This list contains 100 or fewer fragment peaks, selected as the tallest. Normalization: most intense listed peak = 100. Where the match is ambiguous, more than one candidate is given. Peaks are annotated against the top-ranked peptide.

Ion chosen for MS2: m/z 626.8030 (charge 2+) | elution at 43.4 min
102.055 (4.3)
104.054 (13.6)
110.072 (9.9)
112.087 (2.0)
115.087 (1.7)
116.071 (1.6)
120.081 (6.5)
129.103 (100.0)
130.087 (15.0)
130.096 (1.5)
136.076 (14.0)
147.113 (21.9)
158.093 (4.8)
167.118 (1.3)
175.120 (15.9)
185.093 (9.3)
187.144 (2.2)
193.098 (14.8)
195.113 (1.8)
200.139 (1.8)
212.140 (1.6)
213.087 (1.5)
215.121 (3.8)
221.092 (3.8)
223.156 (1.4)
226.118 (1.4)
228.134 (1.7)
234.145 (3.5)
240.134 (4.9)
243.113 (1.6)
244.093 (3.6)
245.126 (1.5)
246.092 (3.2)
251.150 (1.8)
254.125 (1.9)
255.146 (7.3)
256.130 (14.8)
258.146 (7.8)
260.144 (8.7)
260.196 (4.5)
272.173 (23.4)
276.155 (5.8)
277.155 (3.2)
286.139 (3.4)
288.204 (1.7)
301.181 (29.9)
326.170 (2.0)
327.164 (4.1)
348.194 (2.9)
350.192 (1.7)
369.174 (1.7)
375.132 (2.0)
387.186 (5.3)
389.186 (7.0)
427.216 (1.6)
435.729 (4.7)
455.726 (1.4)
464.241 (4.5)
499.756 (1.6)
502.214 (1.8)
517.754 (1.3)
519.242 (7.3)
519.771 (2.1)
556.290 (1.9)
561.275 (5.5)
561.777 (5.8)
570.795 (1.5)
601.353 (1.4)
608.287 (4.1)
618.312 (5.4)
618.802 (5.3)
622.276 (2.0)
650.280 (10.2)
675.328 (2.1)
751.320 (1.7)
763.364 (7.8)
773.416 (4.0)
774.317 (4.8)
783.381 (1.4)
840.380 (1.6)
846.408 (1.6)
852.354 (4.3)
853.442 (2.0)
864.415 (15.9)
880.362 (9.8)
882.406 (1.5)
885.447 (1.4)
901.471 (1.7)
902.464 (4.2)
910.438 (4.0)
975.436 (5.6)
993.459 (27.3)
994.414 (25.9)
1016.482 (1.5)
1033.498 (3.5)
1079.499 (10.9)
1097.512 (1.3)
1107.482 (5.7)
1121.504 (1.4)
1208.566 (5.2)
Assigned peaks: y1-H2O+ at 129.103 | y8+ at 993.459 | y1+ at 147.113 | y7+ at 864.415 | y1-NH3+ at 130.087 | imm M at 104.054 | y5+ at 650.280 | b2+ at 260.144 | y2-H2O+ at 258.146 | y6+ at 763.364 | y4+ at 519.242 | b3+ at 389.186 | y9++ M+1 at 561.777 | y2+ at 276.155 | y8-H2O+ at 975.436 | y9++ at 561.275 | y3-H2O+ at 387.186 | imm E at 102.055 | MNQ(deam) internal at 375.132 | y4-NH3+ at 502.214 | b2-NH3+ at 243.113 | y7-H2O+ at 846.408
Proposed sequence: MKETIMNQ(deam)EK, probability 75%; MKETIMN(deam)QEK, probability 20%
From protein: Transcription factor BTF3 (BTF3, P20290)
Observed mass: 1251.591 Da

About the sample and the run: This one is from Homo sapiens. Sample details: material: cell line; strain: IOSE397. For these spectra the fragmentation method was HCD.